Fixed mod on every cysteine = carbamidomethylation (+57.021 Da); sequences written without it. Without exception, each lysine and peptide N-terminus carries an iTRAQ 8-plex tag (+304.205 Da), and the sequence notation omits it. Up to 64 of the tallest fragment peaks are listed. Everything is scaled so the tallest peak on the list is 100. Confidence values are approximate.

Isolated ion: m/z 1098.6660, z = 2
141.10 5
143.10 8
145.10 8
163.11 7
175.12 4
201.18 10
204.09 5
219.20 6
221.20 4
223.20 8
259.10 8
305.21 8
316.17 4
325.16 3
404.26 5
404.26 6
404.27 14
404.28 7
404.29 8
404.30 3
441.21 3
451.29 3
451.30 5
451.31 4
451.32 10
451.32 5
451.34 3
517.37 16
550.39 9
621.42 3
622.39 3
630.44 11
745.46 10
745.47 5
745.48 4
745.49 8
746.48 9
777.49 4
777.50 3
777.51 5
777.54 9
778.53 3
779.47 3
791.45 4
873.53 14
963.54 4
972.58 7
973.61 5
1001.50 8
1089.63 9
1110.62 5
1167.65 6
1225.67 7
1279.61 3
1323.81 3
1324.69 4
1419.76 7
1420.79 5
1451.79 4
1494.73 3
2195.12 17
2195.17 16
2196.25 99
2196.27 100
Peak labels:
305.21 → cleaved tag
404.28 → b1
451.32 → y1
517.37 → b2
550.39 → y2
621.42 → y3
745.48 → b4
777.51 → y5
873.53 → b5
972.58 → b6
1089.63 → p-H2O^2
1167.65 → y9
1419.76 → b11
1451.79 → y12
2196.27 → p
Putative peptide: VILDQVGGFADGVAVK (99%)
Modifications: only the fixed ones
Precursor mass error: +18.2 ppm
Share of listed intensity explained: 35%
Bonds covered: 10 of 15
Protein match: Threonine dehydratase (Ahy_A02g005563, A0A445E735)
Position in protein: 351-366
Stretches of unproven order: L3-D4, G8-D11, G12-V13

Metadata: Material from Arachis hypogaea was analysed. Recorded for this sample: run type: fraction series; material: shell; extract: high-pH reversed-phase peptide fraction; itraq channels: mixed treatment conditions. The protease here was trypsin. The mass spectrometer used for acquisition was TripleTOF 5600.